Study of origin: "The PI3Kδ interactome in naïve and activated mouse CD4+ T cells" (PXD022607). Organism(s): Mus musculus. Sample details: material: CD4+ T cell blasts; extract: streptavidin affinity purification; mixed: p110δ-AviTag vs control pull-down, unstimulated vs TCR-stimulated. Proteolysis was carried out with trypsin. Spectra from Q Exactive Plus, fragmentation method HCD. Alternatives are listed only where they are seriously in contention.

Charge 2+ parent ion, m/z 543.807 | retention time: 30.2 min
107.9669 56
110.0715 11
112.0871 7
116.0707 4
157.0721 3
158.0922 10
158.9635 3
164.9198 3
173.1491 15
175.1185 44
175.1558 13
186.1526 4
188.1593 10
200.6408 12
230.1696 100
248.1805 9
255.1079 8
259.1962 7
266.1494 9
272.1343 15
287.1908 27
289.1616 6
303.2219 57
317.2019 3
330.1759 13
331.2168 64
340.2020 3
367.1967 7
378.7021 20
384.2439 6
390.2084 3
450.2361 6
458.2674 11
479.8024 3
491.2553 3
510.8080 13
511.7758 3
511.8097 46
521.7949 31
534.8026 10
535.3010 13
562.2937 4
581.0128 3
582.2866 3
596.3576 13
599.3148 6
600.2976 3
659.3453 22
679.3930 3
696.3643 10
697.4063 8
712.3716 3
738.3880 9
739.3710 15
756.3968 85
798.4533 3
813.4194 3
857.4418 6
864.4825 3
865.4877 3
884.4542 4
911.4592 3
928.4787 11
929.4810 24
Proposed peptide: [+229.1629]-TPPATTNR
Conf.: very high
Molecular formula: C43[13C]4H80N13[15N]O15; Monoisotopic mass: 1085.6032 Da; Share of listed intensity explained: 58%; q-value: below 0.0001; Protein: Protein strawberry notch homolog 1 (Sbno1, Q689Z5); Location: 106-113; Species: Mus musculus
Fragment matches:
112.0871	immonium R-NH3
158.0922	y1-NH3
175.1185	y1
230.1696	tag ion
266.1494	int. PPA
272.1343	y2-NH3
289.1616	y2
303.2219	a1
330.1759	y6^2
331.2168	b1
367.1967	int. PPAT
378.7021	y7^2
390.2084	y3
491.2553	y4
534.8026	parent-H2O^2
535.3010	parent-H2O^2 13C
562.2937	y5
582.2866	int. PPATTN
596.3576	b4
659.3453	y6
679.3930	b5-H2O
697.4063	b5
738.3880	y7-H2O
739.3710	y7-NH3
756.3968	y7
798.4533	b6